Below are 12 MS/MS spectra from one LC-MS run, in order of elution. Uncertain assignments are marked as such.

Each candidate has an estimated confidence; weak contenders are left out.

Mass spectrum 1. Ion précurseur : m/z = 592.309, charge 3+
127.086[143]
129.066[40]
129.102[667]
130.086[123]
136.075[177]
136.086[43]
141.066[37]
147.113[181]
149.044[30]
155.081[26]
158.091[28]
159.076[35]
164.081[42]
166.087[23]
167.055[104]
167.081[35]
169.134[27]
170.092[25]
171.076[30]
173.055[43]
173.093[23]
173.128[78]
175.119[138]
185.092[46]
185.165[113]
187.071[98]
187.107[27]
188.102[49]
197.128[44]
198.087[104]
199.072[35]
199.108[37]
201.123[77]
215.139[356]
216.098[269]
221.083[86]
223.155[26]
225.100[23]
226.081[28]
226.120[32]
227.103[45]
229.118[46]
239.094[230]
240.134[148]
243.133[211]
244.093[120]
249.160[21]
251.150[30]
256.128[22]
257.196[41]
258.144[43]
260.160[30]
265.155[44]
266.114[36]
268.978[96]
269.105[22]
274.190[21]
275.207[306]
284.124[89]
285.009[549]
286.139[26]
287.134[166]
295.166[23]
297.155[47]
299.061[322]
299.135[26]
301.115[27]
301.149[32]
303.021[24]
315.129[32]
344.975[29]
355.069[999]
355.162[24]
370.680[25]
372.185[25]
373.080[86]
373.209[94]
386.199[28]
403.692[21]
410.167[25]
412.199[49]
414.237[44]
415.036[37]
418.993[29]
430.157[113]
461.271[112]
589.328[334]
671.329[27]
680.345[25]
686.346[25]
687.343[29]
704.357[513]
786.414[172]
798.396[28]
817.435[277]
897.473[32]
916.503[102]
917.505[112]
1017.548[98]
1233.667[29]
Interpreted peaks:
ion	m/z
y1-H2O	129.102
y1-NH3	130.086
y1	147.113
y2-H2O	258.144
b3-NH3	284.124
y5++	295.166
b3	301.149
y5	589.328
y6-H2O	686.346
y6-H2O 13C	687.343
y6	704.357
y7	817.435
y8	916.503
y8 13C	917.505
Putative peptide: KGDMINAQVLDVDVEK at M+1 (60%) or something unlisted (40%)
Precursor neutral mass: 1773.905 Da (M+1 peak)

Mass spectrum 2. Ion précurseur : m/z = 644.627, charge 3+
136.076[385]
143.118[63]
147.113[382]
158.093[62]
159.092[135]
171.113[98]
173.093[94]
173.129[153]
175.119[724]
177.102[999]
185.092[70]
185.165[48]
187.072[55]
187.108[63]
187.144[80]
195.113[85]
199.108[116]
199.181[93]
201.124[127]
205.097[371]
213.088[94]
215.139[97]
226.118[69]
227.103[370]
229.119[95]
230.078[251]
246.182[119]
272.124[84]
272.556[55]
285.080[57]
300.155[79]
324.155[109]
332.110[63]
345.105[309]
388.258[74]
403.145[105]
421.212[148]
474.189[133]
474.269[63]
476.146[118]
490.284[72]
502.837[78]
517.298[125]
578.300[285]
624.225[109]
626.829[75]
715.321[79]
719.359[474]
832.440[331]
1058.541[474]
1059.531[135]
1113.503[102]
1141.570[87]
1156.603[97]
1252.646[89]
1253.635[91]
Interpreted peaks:
ion	m/z
y1	147.113
a2	177.102
b2	205.097
internal PPE	324.155
internal SDE	332.110
internal N(+0.98)ND	345.105
y4	388.258
internal SDEA	403.145
internal PPPE	421.212
internal MN(+0.98)ND	476.146
y5	517.298
y11++	578.300
y12++	626.829
y7	719.359
y8	832.440
y10	1058.541
y12	1252.646
Putative peptide: GFMN(+0.98)NDPPPELSDEAGLK (45%) or GFMNN(+0.98)DPPPELSDEAGLK (40%)
Precursor neutral mass: 1930.859 Da

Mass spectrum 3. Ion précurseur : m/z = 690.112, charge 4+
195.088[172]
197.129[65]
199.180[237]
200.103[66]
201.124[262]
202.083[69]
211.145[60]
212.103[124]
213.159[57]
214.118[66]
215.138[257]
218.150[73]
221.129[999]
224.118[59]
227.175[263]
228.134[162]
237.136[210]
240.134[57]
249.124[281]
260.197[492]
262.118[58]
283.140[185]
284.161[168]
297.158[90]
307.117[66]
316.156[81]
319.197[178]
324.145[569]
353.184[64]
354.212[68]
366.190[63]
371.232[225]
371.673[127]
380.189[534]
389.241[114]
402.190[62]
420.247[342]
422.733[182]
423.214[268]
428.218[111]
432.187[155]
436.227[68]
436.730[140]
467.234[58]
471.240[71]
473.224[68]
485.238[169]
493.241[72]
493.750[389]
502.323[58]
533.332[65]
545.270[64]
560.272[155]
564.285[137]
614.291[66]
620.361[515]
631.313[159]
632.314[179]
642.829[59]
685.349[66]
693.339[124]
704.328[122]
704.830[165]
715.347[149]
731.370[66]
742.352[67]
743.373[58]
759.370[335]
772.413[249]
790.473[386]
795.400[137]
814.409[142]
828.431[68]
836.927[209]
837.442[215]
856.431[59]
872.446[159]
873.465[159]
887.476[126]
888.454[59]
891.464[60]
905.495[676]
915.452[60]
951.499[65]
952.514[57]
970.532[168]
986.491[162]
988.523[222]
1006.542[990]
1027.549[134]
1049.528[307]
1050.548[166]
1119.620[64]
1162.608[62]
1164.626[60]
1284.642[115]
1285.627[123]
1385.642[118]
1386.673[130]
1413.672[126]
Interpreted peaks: -
Putative peptide: not identified
Precursor neutral mass: 2756.419 Da

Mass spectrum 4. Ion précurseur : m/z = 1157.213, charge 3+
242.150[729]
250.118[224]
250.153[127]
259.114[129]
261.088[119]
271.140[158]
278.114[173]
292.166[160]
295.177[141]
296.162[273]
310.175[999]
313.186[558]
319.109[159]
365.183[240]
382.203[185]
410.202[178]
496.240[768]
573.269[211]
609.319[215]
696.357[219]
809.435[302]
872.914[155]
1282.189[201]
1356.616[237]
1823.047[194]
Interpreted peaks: -
Putative peptide: unassigned
Precursor neutral mass: 3468.617 Da

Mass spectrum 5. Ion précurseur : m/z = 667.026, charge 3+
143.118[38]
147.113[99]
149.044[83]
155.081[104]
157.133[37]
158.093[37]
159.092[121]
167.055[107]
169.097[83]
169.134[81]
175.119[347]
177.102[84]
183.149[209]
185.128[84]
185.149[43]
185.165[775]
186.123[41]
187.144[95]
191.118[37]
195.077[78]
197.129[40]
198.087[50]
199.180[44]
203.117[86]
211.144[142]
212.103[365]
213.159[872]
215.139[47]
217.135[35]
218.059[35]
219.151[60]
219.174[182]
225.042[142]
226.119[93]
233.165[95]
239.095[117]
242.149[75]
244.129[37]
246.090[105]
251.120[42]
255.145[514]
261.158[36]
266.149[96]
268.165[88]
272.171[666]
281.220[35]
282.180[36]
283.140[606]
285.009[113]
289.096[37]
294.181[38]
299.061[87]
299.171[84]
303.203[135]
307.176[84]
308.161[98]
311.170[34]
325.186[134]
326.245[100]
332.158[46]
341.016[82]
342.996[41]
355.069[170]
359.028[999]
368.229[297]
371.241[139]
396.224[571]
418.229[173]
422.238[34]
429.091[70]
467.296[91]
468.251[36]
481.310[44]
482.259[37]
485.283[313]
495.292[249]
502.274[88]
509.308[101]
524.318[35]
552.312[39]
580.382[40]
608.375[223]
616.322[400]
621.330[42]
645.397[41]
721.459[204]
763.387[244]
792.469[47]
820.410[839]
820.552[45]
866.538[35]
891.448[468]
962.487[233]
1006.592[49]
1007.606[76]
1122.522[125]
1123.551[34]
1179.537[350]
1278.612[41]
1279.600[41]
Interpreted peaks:
ion	m/z
internal PG	155.081
internal AL-CO	157.133
y1-NH3	158.093
internal VP-CO	169.134
y1	175.119
internal LP-CO	183.149
internal AL	185.128
a2	185.165
y3++	186.123
internal VP	197.129
internal LP	211.144
internal PGG	212.103
b2	213.159
internal GC(+57.02)	218.059
internal GAL	242.149
internal MN	246.090
y2-NH3	255.145
internal LPG	268.165
y2	272.171
internal PGGA	283.140
internal C(+57.02)GA	289.096
internal GGAL	299.171
internal NVP	311.170
internal LPGG	325.186
b3	326.245
y3	371.241
internal PGGAL	396.224
y4-NH3	468.251
y4	485.283
internal PGGALL	509.308
a7	580.382
b7	608.375
y5	616.322
b8	721.459
y6	763.387
y7	820.410
y8	891.448
y12	1278.612
Putative peptide: LVLPGGALLGC(+57.02)GAGFMNVPR (75%) or something unlisted (25%)
Precursor neutral mass: 1998.056 Da

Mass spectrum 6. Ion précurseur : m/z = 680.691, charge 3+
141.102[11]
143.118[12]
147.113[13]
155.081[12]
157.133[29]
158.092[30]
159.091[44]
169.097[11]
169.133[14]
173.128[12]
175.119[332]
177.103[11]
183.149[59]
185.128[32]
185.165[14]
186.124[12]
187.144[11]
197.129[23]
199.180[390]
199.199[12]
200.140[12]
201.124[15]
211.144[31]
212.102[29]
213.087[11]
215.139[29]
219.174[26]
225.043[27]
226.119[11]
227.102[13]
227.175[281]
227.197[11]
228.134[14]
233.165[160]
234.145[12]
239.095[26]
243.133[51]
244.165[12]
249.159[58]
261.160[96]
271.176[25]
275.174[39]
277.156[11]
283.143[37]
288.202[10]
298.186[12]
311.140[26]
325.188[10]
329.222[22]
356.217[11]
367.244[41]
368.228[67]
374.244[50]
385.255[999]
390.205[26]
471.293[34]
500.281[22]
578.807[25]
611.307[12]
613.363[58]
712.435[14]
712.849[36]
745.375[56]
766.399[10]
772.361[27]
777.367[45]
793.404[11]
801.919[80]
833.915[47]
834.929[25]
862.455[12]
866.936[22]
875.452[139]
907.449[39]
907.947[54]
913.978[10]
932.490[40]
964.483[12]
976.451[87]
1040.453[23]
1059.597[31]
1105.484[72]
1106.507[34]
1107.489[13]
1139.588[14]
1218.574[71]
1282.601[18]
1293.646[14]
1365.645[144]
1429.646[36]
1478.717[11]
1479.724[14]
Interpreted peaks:
ion	m/z
y1-NH3	158.092
y1	175.119
internal PL-CO	183.149
a2	199.180
internal QV-CO	200.140
internal PL	211.144
internal PN	212.102
internal DP	213.087
b2	227.175
internal QV	228.134
internal LF-CO	233.165
internal LF	261.160
y2-NH3	271.176
y2	288.202
y3-H2O	367.244
y3-NH3	368.228
b3	374.244
y3	385.255
y4	500.281
y5	613.363
y6	712.435
y13-CH4SO++	745.375
y13++	777.367
y14-CH4SO++	801.919
y14++	833.915
y15-CH4SO++	875.452
y15++	907.449
y15++ 13C	907.947
Putative peptide: ILFLEGFPNM(+15.99)QVLDPLR plus a sodium ion in place of a proton (+21.982 Da), site not determined (90%)
Precursor neutral mass: 2039.051 Da

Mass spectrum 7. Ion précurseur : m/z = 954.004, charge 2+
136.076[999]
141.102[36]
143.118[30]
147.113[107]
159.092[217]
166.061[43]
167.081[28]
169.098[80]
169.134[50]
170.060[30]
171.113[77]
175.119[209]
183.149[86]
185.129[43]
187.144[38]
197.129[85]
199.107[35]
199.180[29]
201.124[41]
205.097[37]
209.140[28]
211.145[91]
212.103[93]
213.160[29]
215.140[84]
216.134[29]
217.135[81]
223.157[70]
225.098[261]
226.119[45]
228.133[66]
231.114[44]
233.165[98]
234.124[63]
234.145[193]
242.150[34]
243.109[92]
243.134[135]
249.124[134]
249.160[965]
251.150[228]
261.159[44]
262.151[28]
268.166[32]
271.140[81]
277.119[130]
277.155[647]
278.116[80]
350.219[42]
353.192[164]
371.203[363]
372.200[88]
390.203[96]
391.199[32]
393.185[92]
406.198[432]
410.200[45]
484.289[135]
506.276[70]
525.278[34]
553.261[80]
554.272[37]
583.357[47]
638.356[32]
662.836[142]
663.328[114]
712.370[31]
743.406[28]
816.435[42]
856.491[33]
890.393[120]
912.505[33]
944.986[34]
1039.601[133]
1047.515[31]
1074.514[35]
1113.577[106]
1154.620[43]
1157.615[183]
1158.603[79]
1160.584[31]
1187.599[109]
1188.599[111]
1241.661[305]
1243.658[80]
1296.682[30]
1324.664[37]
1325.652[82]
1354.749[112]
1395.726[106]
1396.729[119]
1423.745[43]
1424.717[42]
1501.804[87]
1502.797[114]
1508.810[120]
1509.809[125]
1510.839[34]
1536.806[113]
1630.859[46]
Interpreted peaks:
ion	m/z
immonium Y	136.076
y1	147.113
internal AI	185.129
internal IS	201.124
internal VL	213.160
internal LE-CO	215.140
y2-H2O	216.134
internal IH-CO	223.157
internal HS	225.098
internal FI-CO	233.165
y2	234.145
internal LE	243.134
internal EF-CO	249.124
a2	249.160
internal IH	251.150
internal FI	261.159
internal EF	277.119
b2	277.155
internal IHV	350.219
y3-H2O	353.192
y3	371.203
internal LEF	390.203
b3	406.198
y4	484.289
b4	553.261
y5	583.357
b11++	662.836
b12++	712.370
b7	890.393
b9	1074.514
y10	1154.620
b10	1187.599
b10 13C	1188.599
y11	1241.661
b11	1324.664
y12	1354.749
y13	1501.804
y13 13C	1502.797
a13	1508.810
a13 13C	1509.809
b13	1536.806
y14	1630.859
Putative peptide: YLEFISDAIIHVLHSK, carrying a sodium ion in place of a proton (+21.982 Da) at an undetermined site (90%)
Protein match: Myoglobin (MB, P68082)
Precursor neutral mass: 1905.993 Da

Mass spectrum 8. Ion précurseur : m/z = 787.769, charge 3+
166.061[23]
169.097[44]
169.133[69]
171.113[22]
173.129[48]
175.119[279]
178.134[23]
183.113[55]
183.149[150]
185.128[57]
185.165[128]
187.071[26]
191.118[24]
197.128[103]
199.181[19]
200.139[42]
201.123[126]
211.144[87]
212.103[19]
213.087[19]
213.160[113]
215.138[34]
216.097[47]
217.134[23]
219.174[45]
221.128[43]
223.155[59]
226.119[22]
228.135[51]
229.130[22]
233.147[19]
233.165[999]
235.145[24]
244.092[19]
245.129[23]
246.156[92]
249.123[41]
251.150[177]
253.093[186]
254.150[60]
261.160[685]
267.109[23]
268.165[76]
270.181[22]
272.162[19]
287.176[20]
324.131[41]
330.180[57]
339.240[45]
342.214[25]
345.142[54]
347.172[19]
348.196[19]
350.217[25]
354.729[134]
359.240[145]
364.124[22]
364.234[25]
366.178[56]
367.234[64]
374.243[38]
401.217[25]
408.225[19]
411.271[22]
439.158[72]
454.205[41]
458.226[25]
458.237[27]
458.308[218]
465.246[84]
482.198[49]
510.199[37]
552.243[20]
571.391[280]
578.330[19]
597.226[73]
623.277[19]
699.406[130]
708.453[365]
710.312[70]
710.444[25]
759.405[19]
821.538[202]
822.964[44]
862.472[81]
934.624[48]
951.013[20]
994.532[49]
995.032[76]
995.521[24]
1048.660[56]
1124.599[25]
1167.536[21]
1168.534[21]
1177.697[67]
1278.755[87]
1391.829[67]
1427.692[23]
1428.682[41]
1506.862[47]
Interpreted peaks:
ion	m/z
internal IS-CO	173.129
y1	175.119
internal IS-H2O	183.113
internal LA	185.128
internal LV-CO	185.165
internal GE	187.071
internal LT-H2O	197.128
internal NI-CO	200.139
internal IS	201.123
internal LV	213.160
internal LT	215.138
internal SAG	216.097
internal IH-CO	223.155
internal NI	228.135
y2-NH3	229.130
a2	233.165
internal EN	244.092
y2	246.156
internal IH	251.150
internal HD	253.093
internal ISA-H2O	254.150
b2	261.160
internal EH	267.109
internal ISA	272.162
internal GEH	324.131
y3-NH3	342.214
internal TEN	345.142
internal HLV	350.217
y6++	354.729
y3	359.240
internal IIH	364.234
internal HDL	366.178
b3	374.243
y7++	411.271
internal GEHD	439.158
internal LTEN	458.226
y4	458.308
y5	571.391
y6	708.453
y7	821.538
y8	934.624
y17++	951.013
y18++	994.532
y18++ 13C	995.032
y9	1048.660
y20++	1124.599
y10	1177.697
y11	1278.755
y12	1391.829
b13	1427.692
y13	1506.862
Putative peptide: IFISAGEHDLTENIIHLVLAR (75%) or something unlisted (25%)
Precursor neutral mass: 2360.285 Da

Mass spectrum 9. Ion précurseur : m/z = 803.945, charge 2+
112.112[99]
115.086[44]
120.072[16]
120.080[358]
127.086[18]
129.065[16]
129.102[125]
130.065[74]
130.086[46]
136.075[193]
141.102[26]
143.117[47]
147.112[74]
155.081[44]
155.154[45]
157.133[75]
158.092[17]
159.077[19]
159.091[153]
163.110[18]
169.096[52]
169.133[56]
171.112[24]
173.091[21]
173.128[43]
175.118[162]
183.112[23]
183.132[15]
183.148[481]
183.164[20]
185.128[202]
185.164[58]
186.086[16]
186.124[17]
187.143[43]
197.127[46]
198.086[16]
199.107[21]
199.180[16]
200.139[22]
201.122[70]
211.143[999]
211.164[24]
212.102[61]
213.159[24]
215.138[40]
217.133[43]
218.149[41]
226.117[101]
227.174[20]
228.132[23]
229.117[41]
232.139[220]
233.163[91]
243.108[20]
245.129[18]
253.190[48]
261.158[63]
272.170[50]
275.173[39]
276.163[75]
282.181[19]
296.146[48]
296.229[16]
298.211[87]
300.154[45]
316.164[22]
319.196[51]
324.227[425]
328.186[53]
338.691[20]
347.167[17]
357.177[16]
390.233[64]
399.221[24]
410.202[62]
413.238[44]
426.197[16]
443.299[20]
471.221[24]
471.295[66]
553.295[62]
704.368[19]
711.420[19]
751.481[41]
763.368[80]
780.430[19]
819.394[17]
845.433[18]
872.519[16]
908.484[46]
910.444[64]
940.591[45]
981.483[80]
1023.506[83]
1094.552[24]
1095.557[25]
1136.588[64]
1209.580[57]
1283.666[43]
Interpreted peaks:
ion	m/z
a1	112.112
immonium F	120.080
internal GA	129.065
y1-H2O	129.102
y1-NH3	130.086
immonium Y	136.075
y1	147.112
internal AT-H2O	155.081
internal AL-CO	157.133
internal AN-CO	158.092
internal AT	173.091
a2	183.148
internal AL	185.128
internal AN	186.086
y2-H2O	200.139
y2-NH3	201.122
b2	211.143
y2	218.149
internal NL	228.132
internal ID	229.117
internal LF-CO	233.163
internal GAN	243.108
internal LF	261.158
a3	296.229
y3	319.196
b3	324.227
internal IDGA	357.177
y4	390.233
a4	443.299
b4	471.295
y5	553.295
y9	908.484
y10	1023.506
y11	1136.588
y12	1283.666
Putative peptide: (+26.02)-IALFIDGANLYATAK (90%)
Calculated mass: 1605.8766 Da
Protein match: NYN domain-containing protein (LMG27198_31260, A0A9W6LT91)
Precursor neutral mass: 1605.875 Da

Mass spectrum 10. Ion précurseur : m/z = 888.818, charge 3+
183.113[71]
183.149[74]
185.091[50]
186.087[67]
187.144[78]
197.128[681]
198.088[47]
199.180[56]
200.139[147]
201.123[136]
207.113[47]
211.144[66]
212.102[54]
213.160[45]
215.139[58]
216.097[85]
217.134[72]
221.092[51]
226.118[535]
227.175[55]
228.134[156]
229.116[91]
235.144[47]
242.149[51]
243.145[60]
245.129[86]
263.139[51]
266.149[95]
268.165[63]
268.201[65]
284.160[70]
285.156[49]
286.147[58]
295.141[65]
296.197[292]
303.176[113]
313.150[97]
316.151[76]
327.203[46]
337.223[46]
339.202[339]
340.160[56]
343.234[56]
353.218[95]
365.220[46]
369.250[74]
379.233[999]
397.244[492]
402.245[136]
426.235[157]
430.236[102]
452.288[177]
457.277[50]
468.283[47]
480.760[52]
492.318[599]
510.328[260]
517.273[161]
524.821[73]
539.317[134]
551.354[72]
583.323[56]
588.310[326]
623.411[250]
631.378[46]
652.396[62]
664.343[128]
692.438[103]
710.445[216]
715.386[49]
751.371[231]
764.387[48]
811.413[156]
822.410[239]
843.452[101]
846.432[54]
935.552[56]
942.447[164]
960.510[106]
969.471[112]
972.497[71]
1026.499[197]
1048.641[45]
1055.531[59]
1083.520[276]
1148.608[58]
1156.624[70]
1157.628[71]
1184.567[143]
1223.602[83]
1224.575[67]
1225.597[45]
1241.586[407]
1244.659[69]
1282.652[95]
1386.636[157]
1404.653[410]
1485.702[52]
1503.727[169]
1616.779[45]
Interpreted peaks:
ion	m/z
b2	183.113
internal SP	185.091
internal IT-CO	187.144
internal IT-H2O	197.128
internal GTG-H2O	198.088
internal LL-CO	199.180
internal VQ-CO	200.139
internal LS	201.123
internal LV	213.160
internal IT	215.139
internal GTG	216.097
internal YG	221.092
internal PQ	226.118
internal LL	227.175
internal VQ	228.134
internal EV	229.116
internal VY-CO	235.144
internal QL	242.149
internal VY	263.139
y4++	266.149
a3	268.201
y2-NH3	286.147
internal SPQ-H2O	295.141
b3	296.197
y2	303.176
internal SPQ	313.150
internal PQL	339.202
a4	369.250
b4-H2O	379.233
b4	397.244
y3	402.245
internal LSPQ	426.235
internal PQLL	452.288
b5-H2O	492.318
b5	510.328
internal PQLLV	551.354
y5	588.310
b6	623.411
b7-H2O	692.438
b7	710.445
y6	751.371
y7	822.410
b9	935.552
y8	969.471
y9	1026.499
b10	1048.641
y10	1083.520
y11	1184.567
y12	1241.586
y13-H2O	1386.636
y13	1404.653
y14-H2O	1485.702
y14	1503.727
Putative peptide: (+26.02)-VGITLLSPQLLVYGTGGFAYGEVQR (90%)
Calculated mass: 2663.4323 Da
Precursor neutral mass: 2663.432 Da

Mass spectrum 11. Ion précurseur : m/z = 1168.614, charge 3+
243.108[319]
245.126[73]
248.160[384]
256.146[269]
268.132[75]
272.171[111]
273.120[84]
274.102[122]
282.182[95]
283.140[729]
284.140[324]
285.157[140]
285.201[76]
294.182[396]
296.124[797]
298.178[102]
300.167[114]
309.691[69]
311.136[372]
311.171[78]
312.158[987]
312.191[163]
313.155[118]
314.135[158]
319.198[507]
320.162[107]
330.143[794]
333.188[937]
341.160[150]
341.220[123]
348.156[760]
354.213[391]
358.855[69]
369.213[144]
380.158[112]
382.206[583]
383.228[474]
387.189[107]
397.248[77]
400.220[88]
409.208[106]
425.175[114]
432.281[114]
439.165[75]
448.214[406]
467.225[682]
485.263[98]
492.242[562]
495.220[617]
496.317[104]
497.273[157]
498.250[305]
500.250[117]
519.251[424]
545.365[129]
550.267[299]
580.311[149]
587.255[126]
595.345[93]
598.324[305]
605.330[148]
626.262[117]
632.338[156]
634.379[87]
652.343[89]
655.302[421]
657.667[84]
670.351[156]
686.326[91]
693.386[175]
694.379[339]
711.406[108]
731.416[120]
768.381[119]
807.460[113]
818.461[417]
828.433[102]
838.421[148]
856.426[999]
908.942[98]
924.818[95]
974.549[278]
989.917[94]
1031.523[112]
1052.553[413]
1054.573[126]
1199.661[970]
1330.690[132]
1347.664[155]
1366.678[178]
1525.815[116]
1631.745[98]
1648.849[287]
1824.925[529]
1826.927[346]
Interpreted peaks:
ion	m/z
y2	248.160
y3	319.198
b4	341.220
y4	432.281
y5	545.365
y8	818.461
y10	974.549
y20-H2O++	1052.553
y12	1199.661
y13	1330.690
y17	1824.925
Putative peptide: IGIGASGGAWPVDPTIAIPSYFMPQGVSADLIATK at M+3 (50%) or VGIGASGGAWPVDPTIAIPSYFM(+15.99)PQGVSADLIATK at M+1 (40%)
Precursor neutral mass: 3502.820 Da (M+3 peak)

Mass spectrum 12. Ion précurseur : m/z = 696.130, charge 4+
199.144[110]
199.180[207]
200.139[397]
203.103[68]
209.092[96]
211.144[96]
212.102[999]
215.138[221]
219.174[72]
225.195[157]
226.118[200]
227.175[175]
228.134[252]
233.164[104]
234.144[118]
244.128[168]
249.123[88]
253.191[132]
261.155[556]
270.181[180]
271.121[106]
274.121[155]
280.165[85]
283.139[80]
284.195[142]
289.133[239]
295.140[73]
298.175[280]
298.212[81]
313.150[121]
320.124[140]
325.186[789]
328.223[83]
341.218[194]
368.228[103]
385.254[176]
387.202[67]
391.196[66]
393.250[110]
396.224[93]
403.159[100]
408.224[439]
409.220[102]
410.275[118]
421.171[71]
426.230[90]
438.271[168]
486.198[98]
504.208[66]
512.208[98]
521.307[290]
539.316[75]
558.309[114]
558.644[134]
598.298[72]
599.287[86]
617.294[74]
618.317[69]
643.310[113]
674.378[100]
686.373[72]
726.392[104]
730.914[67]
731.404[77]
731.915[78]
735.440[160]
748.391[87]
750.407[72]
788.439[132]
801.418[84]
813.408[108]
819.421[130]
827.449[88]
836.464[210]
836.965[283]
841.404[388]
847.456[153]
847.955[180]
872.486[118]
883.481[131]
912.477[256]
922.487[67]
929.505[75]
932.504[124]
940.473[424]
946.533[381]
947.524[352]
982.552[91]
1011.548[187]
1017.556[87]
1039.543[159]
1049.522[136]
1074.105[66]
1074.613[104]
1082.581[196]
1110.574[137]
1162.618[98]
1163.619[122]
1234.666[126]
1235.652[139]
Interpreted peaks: -
Putative peptide: none found
Precursor neutral mass: 2780.491 Da

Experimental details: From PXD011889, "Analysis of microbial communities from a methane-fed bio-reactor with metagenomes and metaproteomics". The sample: organism: bioreactor microbial community (Methylocystis, Pseudoxanthomonas, Meiothermus); treatment: methane with selenate as electron acceptor. The peptides result from digestion with trypsin. Mass spectrometer Q Exactive Plus, fragmentation HCD.